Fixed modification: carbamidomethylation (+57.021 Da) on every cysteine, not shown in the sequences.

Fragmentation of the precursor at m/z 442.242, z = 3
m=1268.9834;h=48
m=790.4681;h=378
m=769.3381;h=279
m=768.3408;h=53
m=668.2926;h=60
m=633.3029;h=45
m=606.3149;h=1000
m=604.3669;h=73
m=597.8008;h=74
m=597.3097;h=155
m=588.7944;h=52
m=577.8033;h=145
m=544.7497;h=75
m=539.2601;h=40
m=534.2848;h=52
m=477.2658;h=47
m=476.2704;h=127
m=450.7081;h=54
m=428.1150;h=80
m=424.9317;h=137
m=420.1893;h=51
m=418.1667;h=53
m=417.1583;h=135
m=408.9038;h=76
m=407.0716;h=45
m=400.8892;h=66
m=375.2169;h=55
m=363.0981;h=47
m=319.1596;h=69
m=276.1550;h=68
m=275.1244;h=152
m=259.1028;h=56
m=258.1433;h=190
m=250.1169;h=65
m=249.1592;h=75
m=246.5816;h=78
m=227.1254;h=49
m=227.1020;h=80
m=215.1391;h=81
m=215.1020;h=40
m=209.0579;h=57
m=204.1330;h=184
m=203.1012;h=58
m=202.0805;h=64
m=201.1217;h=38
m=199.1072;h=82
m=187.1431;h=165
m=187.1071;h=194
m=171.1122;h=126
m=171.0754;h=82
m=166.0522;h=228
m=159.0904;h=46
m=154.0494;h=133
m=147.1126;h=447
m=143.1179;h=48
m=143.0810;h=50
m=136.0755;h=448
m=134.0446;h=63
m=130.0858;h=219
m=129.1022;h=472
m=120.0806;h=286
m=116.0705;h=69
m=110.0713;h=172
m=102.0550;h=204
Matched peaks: {"y1": 147.1126, "y2": 276.1550, "y3": 375.2169, "y4": 476.2704, "y5": 604.3669, "y7": 790.4681, "y8(2+)": 477.2658, "y9(2+)": 534.2848, "y10(2+)": 577.8033, "y11(2+)": 606.3149, "b2": 171.1122, "b3": 258.1433, "y1-H2O": 129.1022, "y1-NH3": 130.0858, "y11-H2O(2+)": 597.3097, "y11-NH3(2+)": 597.8008, "a2": 143.1179, "int(SV)": 187.1071, "int(TV)": 201.1217, "int(SN)": 202.0805, "int(GSN)": 259.1028, "imm E": 102.0550, "imm Y": 136.0755}
Peptide candidates:
1) IGSNYSVKTVEK (99%)
Calculated mass: 1323.7034 Da
Intensity explained: 55%
Bond coverage: 10 of 11
Protein: Sulfide:quinone oxidoreductase, mitochondrial (SQOR, Q9Y6N5)
Species: Homo sapiens
Precursor neutral mass: 1323.704 Da
Order not fixed by the main ion series: S6-V7

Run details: The sample was taken from Homo sapiens. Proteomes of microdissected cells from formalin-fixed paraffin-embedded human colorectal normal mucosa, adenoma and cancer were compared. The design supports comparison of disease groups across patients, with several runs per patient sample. Sample conditions: material: colorectal tissue, microdissected cells (FFPE); clinical group: normal mucosa. Proteolysis: trypsin. The fragmentation method was HCD.